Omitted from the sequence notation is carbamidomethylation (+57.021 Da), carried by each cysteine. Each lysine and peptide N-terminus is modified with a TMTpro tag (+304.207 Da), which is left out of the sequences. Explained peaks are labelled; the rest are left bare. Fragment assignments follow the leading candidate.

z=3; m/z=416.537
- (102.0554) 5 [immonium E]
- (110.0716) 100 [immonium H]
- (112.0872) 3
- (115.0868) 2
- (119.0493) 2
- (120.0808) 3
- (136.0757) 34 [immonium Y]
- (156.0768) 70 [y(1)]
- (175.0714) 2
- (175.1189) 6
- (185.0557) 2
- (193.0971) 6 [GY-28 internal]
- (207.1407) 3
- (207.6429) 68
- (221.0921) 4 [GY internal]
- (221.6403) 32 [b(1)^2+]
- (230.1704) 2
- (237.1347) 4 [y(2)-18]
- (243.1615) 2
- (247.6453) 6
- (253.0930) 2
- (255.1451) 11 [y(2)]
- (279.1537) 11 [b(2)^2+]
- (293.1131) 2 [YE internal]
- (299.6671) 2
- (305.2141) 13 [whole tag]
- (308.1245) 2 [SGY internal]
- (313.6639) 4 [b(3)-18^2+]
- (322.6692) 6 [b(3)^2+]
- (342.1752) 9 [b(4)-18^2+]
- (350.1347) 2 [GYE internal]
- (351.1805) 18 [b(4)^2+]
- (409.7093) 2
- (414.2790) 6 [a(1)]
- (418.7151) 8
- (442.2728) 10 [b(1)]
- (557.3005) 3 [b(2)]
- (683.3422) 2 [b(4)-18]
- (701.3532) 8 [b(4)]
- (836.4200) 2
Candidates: {"HDSGYEVH": "98%"}
Chemical formula: C48[13C]7H79N13[15N]2O18
Calculated monoisotopic mass: 1246.5903 Da
Matched intensity: 75%
Bond coverage: 6 of 7
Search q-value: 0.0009
From protein: Amyloid-beta precursor protein (APP, P05067)
Position in protein: 677-684
Measured neutral mass: 1246.589 Da
Peptide ends: one end was not made by the enzyme

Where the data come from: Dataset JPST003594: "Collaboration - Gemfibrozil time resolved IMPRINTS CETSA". organism=Homo sapiens. Conditions of this sample: strain: PC3; fraction: 17. Protein digestion was performed with trypsin. MS/MS on Q Exactive, fragmentation by HCD.